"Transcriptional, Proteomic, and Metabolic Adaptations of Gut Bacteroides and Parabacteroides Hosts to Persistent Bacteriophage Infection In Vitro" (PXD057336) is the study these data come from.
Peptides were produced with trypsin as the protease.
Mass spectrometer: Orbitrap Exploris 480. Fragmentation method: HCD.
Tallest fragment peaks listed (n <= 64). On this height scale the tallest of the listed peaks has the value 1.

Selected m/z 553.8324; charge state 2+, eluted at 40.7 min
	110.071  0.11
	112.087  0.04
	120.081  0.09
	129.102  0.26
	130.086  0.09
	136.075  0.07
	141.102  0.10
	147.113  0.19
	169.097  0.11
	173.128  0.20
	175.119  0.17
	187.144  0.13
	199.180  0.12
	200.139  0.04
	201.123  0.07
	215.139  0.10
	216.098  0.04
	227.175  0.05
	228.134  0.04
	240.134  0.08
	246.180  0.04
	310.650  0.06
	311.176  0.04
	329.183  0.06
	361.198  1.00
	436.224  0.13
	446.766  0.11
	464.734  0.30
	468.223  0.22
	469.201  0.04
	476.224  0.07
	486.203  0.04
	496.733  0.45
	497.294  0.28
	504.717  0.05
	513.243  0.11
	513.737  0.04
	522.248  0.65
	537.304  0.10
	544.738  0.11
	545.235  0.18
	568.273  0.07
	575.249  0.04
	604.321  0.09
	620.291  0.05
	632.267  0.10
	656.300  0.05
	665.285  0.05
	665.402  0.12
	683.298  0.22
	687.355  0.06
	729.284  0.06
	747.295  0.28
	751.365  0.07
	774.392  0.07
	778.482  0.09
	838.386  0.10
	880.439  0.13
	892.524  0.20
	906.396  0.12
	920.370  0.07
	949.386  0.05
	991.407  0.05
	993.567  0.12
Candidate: ITNLKYQVK - almost certain
Mods: none | Chemical formula: C51H87N13O14 | Calculated monoisotopic mass: 1105.6495 Da | Precursor error: +0.6 ppm | Share of listed intensity explained: 24% | Bond coverage: 7 of 8 | Order not shown by the fragments: Y6-Q7
Explained peaks:
497.294  y8++
129.102  y1-H2O
892.524  y7
147.113  y1
187.144  a2
993.567  y8
665.402  y5
446.766  y7++
537.304  y4
215.139  b2
130.086  y1-NH3
778.482  y6
136.075  imm Y
329.183  b3
246.180  y2
311.176  b3-H2O